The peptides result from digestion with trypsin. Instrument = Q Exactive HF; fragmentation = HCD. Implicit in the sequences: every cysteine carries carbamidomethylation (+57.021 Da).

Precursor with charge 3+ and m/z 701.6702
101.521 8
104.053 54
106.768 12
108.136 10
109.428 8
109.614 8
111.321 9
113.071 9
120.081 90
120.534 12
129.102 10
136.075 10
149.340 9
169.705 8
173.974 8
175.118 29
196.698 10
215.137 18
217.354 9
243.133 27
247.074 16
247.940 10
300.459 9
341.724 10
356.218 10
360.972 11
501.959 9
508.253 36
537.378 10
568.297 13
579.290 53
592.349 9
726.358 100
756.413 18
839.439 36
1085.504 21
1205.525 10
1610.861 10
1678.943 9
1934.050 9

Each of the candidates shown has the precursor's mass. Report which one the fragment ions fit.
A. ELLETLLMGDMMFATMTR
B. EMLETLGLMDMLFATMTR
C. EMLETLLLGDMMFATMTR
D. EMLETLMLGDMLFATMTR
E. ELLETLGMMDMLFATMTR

Candidate E.

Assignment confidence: secure, 99%
Fragment annotation: y1 175.118; y4 508.253; y5 579.290; y6 726.358; y7 839.439; y9 1085.504; b2 243.133; b3 356.218; b7 756.413; b5-H2O 568.297; a2 215.137; int(MD) 247.074; immonium M 104.053; immonium F 120.081